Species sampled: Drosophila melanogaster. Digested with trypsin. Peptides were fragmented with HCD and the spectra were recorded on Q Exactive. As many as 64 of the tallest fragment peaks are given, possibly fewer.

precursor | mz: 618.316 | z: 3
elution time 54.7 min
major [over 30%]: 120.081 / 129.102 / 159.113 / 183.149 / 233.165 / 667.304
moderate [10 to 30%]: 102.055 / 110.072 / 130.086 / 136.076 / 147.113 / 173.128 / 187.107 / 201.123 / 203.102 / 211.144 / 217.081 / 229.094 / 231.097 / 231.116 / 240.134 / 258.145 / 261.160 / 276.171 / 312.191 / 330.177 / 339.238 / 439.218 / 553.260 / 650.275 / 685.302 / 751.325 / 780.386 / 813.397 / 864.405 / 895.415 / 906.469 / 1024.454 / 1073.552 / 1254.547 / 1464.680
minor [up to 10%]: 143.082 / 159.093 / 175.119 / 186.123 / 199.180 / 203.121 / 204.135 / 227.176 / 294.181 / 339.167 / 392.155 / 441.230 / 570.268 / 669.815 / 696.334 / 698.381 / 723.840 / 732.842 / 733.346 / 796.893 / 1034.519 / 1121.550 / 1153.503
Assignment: IFKPITEEDINNYEK, probability 99%
PTMs: none
Molecular formula: C84H129N19O28
Bonds covered: 11 of 14
Taxon: Drosophila melanogaster
Precursor neutral mass: 1851.926 Da
Order not shown by the fragments: I1-F2, P4-I5, Y13-E14
Fragment assignments: 102.055 is Imm-E, 120.081 is Imm-F, 129.102 is y1-18, 130.086 is y1-17, 136.076 is Imm-Y, 147.113 is y1, 183.149 is int PI-28, 186.123 is b3-18(2+), 203.102 is int TE-28, 211.144 is int PI, 229.094 is int NN, 231.097 is int TE, 233.165 is a2, 258.145 is y2-18, 261.160 is b2, 276.171 is int FK, 294.181 is int PIT-18, 312.191 is int PIT, 339.238 is int KPI, 392.155 is int NNY, 439.218 is y3, 553.260 is y4, 650.275 is y5-17, 667.304 is y5, 685.302 is int PITEED, 723.840 is y12-18(2+), 732.842 is y12(2+), 733.346 is y12(2+) iso1, 780.386 is y6, 796.893 is y13(2+), 895.415 is y7, 1024.454 is y8, 1073.552 is b9, 1153.503 is y9, 1254.547 is y10, 1464.680 is y12